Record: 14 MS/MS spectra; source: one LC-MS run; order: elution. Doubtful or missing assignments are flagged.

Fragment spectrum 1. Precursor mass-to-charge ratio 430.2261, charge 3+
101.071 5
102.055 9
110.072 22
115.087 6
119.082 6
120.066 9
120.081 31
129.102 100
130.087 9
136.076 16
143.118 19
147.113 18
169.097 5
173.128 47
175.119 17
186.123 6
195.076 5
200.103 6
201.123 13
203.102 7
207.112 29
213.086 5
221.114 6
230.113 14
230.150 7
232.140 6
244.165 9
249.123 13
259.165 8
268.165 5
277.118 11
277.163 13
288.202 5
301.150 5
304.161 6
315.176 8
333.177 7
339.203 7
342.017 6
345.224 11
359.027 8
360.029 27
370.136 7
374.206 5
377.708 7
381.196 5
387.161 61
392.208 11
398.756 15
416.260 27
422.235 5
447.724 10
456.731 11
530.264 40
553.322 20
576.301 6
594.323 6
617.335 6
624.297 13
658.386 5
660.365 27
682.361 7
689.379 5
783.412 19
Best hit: none found

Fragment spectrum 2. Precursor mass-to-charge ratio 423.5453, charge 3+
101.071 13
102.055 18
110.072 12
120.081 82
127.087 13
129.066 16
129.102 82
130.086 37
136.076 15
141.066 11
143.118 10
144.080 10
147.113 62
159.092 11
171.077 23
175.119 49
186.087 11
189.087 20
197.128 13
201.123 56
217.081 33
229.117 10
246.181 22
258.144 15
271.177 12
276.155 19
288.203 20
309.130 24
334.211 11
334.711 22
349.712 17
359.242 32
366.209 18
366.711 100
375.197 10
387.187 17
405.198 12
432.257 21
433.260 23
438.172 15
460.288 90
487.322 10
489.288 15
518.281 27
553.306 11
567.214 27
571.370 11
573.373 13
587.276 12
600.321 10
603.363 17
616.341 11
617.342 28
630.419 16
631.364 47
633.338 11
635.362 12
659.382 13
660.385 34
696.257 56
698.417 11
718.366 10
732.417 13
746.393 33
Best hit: NH[Carbamidomethyl]EEEITALR (prob. 50%); alternatively [Carbamidomethyl]-NHEEEITALR (prob. 20%)
Fragment ions for the leading candidate:
  102.055 imm E
  110.072 imm H
  175.119 y1
  271.177 y2-17
  288.203 y2
  309.130 b2
  359.242 y3
  438.172 b3
  460.288 y4
  567.214 b4
  573.373 y5
  696.257 b5

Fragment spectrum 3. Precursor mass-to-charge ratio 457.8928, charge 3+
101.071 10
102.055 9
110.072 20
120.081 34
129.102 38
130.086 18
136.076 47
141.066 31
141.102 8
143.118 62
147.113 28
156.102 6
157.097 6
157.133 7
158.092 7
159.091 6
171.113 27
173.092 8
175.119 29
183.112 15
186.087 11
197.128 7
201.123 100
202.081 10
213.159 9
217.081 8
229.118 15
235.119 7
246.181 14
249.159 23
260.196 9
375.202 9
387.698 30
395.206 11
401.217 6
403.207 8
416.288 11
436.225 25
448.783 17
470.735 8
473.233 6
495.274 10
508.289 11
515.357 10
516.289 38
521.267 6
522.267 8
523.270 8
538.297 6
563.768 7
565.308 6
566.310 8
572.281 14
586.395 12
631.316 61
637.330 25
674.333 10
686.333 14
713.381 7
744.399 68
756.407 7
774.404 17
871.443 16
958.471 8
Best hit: unknown

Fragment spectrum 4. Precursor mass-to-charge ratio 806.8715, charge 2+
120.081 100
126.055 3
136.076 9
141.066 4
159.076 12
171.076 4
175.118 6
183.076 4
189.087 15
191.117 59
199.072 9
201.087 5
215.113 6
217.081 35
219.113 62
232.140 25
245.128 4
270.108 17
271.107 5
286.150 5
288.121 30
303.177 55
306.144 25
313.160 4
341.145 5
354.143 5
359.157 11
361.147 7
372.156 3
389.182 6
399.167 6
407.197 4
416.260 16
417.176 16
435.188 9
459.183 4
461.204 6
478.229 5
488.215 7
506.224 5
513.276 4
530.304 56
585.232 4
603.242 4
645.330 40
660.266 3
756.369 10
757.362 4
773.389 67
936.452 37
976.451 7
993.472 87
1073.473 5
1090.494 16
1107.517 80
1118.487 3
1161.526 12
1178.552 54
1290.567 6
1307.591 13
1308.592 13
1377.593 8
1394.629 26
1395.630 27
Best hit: unknown

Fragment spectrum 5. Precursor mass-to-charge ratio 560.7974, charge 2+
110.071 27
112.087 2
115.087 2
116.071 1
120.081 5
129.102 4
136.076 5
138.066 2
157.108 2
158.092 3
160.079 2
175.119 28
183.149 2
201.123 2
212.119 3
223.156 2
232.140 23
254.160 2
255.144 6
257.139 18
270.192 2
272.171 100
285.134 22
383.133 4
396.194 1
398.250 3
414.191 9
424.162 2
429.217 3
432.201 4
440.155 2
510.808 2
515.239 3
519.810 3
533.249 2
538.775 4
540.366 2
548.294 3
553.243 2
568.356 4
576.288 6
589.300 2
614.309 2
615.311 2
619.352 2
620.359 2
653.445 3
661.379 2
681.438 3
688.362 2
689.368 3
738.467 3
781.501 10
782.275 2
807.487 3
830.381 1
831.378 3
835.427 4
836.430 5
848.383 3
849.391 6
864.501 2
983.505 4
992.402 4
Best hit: RLQGLLGC[Trioxidation]GR (prob. 90%)
Formula: C44H81N17O15S
Share of listed intensity explained: 20%
Residues the ladder does not order: R1-L2, G4-L5
Fragment ions:
  112.087 imm R-17
  157.108 y1-18
  158.092 y1-17
  175.119 y1
  232.140 y2
  270.192 b2
  383.133 y3
  398.250 b3
  440.155 y4
  553.243 y5
  568.356 b5
  653.445 a6
  681.438 b6
  738.467 b7

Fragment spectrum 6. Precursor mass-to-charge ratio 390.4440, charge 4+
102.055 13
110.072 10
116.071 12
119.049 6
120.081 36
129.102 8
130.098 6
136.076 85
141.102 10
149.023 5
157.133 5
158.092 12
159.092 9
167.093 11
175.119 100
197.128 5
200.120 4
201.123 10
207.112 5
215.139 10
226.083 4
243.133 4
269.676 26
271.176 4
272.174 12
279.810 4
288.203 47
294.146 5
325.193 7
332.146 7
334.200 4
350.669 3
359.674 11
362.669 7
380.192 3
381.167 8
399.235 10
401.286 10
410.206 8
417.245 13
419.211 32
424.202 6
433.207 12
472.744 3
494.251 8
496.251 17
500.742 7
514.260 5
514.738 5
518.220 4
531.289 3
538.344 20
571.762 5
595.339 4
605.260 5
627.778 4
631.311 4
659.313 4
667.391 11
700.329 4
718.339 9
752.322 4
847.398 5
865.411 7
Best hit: [Carbamidomethyl]-IWHHSFYNELR (prob. 55%); alternatively IWH[Carbamidomethyl]HSFYNELR (prob. 15%)
Fragment ions for the leading candidate:
  102.055 imm E
  110.072 imm H
  120.081 imm F
  136.076 imm Y
  158.092 y1-17
  159.092 imm W
  175.119 y1
  200.120 y3-18^2
  215.139 EL-28 internal
  243.133 EL internal
  271.176 y2-17
  288.203 y2
  350.669 b5-18^2
  359.674 b5^2
  399.235 y3-18
  417.245 y3
  424.202 b6-18^2
  433.207 b6^2
  494.251 b3
  514.260 y4-17
  514.738 b7^2
  531.289 y4
  571.762 b8^2
  631.311 b4
  700.329 b5-18
  718.339 b5
  847.398 b6-18
  865.411 b6

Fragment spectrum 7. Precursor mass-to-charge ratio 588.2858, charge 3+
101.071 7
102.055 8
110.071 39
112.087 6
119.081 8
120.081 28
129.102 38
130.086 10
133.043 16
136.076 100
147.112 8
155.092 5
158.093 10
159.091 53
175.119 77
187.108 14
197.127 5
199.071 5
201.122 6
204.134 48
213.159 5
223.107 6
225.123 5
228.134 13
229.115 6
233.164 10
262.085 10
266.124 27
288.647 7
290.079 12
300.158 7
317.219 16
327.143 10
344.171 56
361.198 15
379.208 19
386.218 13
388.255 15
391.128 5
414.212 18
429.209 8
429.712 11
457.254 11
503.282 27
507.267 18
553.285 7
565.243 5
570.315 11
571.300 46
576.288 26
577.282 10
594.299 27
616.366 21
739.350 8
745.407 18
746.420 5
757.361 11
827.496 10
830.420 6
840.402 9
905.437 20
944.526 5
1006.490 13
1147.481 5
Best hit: unassigned

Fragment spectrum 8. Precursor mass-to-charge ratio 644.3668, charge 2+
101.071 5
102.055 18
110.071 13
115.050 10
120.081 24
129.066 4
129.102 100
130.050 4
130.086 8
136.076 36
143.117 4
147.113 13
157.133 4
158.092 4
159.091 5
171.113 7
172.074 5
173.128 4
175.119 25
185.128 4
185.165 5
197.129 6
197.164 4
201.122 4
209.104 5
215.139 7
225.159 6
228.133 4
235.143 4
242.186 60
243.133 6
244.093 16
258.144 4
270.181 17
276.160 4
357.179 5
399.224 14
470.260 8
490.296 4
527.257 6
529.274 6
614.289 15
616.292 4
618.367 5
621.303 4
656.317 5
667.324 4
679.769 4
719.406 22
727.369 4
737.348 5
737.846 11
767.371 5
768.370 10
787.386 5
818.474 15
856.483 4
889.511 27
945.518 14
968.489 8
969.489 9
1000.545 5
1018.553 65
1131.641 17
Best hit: [Carbamidomethyl]-VLEAVTQTLTR (prob. 75%)
Fragment ions:
  101.071 imm Q
  102.055 imm E
  129.102 a1
  143.117 AV-28 internal
  158.092 y1-17
  171.113 AV internal
  173.128 VT-28 internal
  175.119 y1
  197.129 TL-18 internal
  201.122 VT internal
  215.139 TL internal
  242.186 a2
  243.133 LE internal
  270.181 b2
  399.224 b3
  470.260 b4
  490.296 y4
  719.406 y6
  818.474 y7
  889.511 y8
  1000.545 y9-18
  1018.553 y9
  1131.641 y10

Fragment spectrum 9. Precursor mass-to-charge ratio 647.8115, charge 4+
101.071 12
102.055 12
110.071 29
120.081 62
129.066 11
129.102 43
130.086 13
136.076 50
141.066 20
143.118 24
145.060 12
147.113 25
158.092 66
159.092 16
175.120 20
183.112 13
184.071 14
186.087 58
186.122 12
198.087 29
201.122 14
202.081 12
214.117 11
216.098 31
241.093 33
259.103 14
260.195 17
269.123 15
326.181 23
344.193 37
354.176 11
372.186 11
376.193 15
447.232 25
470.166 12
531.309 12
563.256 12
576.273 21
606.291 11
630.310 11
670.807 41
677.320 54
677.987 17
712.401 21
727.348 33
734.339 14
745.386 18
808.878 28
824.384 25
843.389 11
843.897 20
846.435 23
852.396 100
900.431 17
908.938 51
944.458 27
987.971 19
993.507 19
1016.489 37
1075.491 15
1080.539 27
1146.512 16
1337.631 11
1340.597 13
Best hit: GGSGLNAGSALSYIH[Carbamidomethyl]ANHFTEAGGSR (prob. 85%)
Formula: C109H166N36O38
Share of listed intensity explained: 74%
Residues the ladder does not order: G1-S3, N6-A7, N17-H18, G23-S25
Fragment ions:
  101.071 AG-28 internal
  102.055 imm E
  110.071 imm H
  120.081 imm F
  129.066 AG internal
  136.076 imm Y
  145.060 GS internal
  158.092 y1-17
  175.120 y1
  183.112 LS-18 internal
  184.071 b3-18
  186.087 NA internal
  198.087 AGS-18 internal
  201.122 LS internal
  202.081 b3
  216.098 AGS internal
  241.093 b4-18
  259.103 b4
  344.193 a5
  354.176 b5-18
  372.186 b5
  376.193 y4
  447.232 y5
  576.273 y6
  606.291 y16^3
  670.807 y12^2
  677.320 y7
  677.987 y19^3
  727.348 y13^2
  808.878 y14^2
  824.384 y8
  843.389 y15-18^2
  843.897 y15-18^2 M+1
  852.396 y15^2
  900.431 y16-17^2
  908.938 y16^2
  944.458 y17^2
  987.971 y18^2
  1016.489 y19^2
  1075.491 y10
  1146.512 y11
  1340.597 y12

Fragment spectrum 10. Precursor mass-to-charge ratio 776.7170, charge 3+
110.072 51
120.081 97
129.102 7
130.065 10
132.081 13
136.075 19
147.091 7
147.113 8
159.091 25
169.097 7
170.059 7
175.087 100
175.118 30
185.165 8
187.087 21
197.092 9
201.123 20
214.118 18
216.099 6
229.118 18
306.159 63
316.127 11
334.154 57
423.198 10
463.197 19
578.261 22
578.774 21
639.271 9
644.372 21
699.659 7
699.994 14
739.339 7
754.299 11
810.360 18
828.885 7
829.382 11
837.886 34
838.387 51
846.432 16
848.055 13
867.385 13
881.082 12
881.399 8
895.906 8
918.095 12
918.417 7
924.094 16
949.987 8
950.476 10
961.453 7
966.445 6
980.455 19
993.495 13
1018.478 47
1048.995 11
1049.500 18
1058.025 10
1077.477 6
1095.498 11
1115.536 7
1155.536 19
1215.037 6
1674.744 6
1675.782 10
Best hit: VNESTQNWH[Carbamidomethyl]QLENIGNFIK (prob. 25%); alternatively VNESTQNWHQLE[Carbamidomethyl]NIGNFIK (prob. 10%)
Fragment ions for the leading candidate:
  110.072 imm H
  120.081 imm F
  129.102 y1-18
  147.113 y1
  159.091 imm W
  197.092 b2-17
  214.118 b2
  810.360 b13-18^2
  867.385 b14-17^2
  895.906 b15-17^2
  949.987 y15^2
  961.453 b16^2
  993.495 y16^2
  1048.995 y17-18^2
  1049.500 y17-17^2
  1058.025 y17^2

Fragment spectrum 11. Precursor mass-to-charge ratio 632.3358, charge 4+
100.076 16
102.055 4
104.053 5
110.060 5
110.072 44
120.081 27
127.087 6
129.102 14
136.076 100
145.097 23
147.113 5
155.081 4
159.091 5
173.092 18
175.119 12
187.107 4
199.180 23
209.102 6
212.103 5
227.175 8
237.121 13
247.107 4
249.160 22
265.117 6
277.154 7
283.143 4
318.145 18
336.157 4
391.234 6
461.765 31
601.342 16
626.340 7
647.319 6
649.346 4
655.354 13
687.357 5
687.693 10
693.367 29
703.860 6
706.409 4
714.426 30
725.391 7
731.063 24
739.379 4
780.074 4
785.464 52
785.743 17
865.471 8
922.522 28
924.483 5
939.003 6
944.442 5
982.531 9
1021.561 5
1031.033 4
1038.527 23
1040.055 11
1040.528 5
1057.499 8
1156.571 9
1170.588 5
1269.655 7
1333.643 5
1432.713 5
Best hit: ATYLNSFSH[Carbamidomethyl]VGTGIVHAINNVVR (prob. 65%)
Fragment ions:
  110.072 imm H
  120.081 imm F
  136.076 imm Y
  145.097 a2
  155.081 b2-18
  173.092 b2
  175.119 y1
  209.102 HA internal
  237.121 TY-28 internal
  247.107 TY-18 internal
  249.160 YL-28 internal
  265.117 TY internal
  277.154 YL internal
  318.145 b3-18
  336.157 b3
  461.765 y8^2
  601.342 y5
  626.340 y17^3
  655.354 y18^3
  693.367 y19^3
  714.426 y6
  731.063 y20^3
  785.464 y7
  865.471 y16^2
  922.522 y8
  939.003 y17^2
  982.531 y18^2
  1031.033 y19-17^2

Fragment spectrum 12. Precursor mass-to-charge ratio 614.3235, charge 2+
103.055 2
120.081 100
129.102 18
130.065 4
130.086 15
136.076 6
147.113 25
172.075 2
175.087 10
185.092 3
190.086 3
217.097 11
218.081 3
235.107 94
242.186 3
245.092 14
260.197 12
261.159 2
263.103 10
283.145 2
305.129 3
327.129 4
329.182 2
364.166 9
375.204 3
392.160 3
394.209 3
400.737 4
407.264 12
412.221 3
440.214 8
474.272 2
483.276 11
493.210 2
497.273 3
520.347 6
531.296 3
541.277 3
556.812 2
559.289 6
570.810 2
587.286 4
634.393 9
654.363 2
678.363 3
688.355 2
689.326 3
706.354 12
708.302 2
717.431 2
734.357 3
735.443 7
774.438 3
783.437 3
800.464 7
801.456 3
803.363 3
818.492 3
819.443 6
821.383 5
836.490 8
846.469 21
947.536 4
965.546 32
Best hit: DFFT[Dehydrated]TNLFLK (prob. 75%); alternatively DFFTT[Dehydrated]NLFLK (prob. 5%)
Fragment ions for the leading candidate:
  120.081 imm F
  129.102 y1-18
  130.086 y1-17
  147.113 y1
  185.092 T[Dehydrated]T internal
  235.107 a2
  242.186 y2-18
  245.092 b2-18
  260.197 y2
  261.159 LF internal
  263.103 b2
  329.182 TNL internal
  375.204 NLF internal
  392.160 b3-18
  400.737 y7-18^2
  407.264 y3
  412.221 T[Dehydrated]TNL internal
  474.272 y8-18^2
  483.276 y8^2
  493.210 b4
  520.347 y4
  556.812 y9^2
  634.393 y5
  708.302 b6
  717.431 y6-18
  735.443 y6
  800.464 y7-18
  801.456 y7-17
  803.363 b7-18
  821.383 b7
  947.536 y8-18
  965.546 y8

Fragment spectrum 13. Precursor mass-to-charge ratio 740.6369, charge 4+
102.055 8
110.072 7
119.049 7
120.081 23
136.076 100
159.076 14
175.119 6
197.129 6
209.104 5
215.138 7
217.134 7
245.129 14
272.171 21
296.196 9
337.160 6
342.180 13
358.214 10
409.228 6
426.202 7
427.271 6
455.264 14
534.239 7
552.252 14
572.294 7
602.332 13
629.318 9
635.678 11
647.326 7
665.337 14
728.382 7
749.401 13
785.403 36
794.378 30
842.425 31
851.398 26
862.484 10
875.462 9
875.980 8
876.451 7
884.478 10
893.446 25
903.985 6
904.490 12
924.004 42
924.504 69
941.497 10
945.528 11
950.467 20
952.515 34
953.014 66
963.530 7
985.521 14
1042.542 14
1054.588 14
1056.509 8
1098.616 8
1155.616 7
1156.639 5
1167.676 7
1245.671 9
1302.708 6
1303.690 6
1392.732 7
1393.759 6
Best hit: no confident match

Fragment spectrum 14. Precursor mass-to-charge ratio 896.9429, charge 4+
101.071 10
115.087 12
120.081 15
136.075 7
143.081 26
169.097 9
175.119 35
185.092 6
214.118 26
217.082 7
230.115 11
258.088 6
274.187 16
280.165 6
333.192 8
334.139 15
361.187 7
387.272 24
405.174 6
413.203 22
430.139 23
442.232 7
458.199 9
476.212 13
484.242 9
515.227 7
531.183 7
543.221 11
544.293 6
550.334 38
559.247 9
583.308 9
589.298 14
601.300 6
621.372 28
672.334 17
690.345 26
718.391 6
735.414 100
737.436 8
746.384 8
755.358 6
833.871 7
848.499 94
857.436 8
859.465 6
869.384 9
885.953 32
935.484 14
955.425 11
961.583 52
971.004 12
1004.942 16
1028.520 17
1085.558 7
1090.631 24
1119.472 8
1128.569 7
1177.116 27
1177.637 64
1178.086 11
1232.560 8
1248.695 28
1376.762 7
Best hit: AAAFDLTPC[Carbamidomethyl]GDLPSLDAVGDVTQASEILNAYLVR, carrying a sodium ion in place of a proton (+21.982 Da) at an undetermined site (prob. 90%)
Fragment ions:
  101.071 imm Q
  115.087 a2
  120.081 imm F
  136.075 imm Y
  143.081 b2
  175.119 y1
  185.092 PS internal
  214.118 b3
  217.082 SE internal
  230.115 TQ internal
  274.187 y2
  333.192 a4
  334.139 AFD internal
  361.187 b4
  387.272 y3
  405.174 AAFD internal
  413.203 DLPS internal
  430.139 PC[Carbamidomethyl]GD internal
  458.199 b5-18
  476.212 b5
  484.242 PSLDA internal
  543.221 PC[Carbamidomethyl]GDL internal
  550.334 y4
  583.308 PSLDAV internal
  589.298 b6
  621.372 y5
  672.334 b7-18
  690.345 b7
  718.391 y6-17
  735.414 y6
  848.499 y7
  857.436 y15^2
  885.953 y16^2
  935.484 y17^2
  961.583 y8
  971.004 y18^2
  1028.520 y19^2
  1090.631 y9
  1119.472 b11
  1128.569 y21^2
  1232.560 b12
  1248.695 y11
  1376.762 y12

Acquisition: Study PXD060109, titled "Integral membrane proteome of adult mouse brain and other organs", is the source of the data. Sample species: Mus musculus. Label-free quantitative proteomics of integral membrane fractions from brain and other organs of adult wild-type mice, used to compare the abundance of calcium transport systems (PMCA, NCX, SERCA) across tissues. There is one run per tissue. Sample details: genotype: wild type; material: bladder; extract: integral membrane fraction (carbonate-extracted); time: adult. Enzymatic digestion was performed using trypsin.